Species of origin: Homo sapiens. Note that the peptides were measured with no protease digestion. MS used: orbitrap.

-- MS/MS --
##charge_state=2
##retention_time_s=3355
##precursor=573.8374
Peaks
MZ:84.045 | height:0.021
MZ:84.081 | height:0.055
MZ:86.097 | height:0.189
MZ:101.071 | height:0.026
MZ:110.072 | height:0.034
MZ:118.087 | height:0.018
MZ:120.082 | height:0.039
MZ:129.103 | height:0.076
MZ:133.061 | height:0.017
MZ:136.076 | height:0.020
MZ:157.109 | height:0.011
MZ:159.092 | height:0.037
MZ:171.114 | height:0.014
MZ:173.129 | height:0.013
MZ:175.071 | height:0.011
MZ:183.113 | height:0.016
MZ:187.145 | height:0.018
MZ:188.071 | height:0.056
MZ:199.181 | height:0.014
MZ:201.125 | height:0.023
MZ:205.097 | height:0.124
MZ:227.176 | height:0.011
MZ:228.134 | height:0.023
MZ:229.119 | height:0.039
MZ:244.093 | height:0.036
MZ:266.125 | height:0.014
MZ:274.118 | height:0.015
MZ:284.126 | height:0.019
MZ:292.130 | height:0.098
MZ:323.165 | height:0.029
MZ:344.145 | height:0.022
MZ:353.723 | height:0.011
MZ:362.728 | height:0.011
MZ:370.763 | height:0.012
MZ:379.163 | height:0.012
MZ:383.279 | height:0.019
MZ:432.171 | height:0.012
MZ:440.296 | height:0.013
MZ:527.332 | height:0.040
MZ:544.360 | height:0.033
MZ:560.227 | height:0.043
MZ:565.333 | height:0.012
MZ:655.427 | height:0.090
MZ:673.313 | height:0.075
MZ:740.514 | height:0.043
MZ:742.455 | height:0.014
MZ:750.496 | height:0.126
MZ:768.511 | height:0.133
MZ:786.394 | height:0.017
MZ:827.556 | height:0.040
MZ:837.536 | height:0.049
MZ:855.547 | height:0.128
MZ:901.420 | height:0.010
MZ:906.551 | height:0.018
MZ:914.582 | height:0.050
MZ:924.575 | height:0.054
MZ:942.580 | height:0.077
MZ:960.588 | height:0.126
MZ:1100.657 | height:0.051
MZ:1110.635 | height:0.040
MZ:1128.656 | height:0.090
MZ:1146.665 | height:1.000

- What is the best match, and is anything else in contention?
  RILGSKLSSW
Conf.: near certain, 99%
Runners-up: none in contention

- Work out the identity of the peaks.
  imm K-NH3 84.08; imm L/I 86.10; imm W 159.09; y1 205.10; y2-H2O 274.12; y2 292.13; y3 379.16; b3 383.28; b4 440.30; b5 527.33; b6 655.43; a7 740.51; b7-H2O 750.50; b7 768.51; b8-H2O 837.54; b8 855.55; a9 914.58; b9-H2O 924.58; b9 942.58; p 1146.67

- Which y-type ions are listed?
  y1, y2 and y3.

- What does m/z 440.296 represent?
  m/z 440.296 is assigned as b4, that is, the first 4 residues (RILG), charge 1+.

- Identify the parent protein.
  Neurochondrin (NCDN, Q9UBB6), residues 267 to 276.